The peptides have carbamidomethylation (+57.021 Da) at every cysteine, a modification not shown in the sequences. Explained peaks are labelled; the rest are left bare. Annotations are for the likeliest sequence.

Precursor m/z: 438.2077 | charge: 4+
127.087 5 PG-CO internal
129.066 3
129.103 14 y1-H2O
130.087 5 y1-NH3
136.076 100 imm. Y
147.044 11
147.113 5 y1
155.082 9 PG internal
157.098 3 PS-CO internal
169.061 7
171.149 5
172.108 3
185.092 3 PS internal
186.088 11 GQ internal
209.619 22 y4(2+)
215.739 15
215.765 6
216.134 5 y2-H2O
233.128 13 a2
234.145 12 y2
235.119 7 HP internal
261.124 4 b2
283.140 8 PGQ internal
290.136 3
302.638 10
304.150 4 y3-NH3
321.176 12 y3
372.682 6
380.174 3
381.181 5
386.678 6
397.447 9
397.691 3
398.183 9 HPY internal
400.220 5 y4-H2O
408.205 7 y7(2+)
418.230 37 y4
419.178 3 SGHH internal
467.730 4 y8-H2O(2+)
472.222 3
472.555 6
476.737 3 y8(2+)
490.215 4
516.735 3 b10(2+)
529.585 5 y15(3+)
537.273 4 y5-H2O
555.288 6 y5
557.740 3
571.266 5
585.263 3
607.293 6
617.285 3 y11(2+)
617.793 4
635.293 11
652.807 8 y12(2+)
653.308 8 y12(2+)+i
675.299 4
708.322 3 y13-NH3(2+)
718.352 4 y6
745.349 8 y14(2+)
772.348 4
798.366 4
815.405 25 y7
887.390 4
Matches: {"YPGQASGHHPYHPSSK": "99%"}
Formula: C78H108N24O23 | Calculated mass: 1748.8019 Da | Matched intensity: 71% | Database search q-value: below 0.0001 | Source protein: Expressed conserved protein (EmuJ_000412500, A0A068Y422) | Protein's organism: Echinococcus multilocularis | Precursor neutral mass: 1748.802 Da

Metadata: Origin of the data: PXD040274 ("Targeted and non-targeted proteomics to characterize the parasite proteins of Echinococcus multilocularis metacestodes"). Sample: Echinococcus multilocularis. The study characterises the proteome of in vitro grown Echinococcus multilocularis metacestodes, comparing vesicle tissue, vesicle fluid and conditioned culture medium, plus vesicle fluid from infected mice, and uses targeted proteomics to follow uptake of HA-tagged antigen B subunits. Digest: trypsin. Fragmentation used: HCD.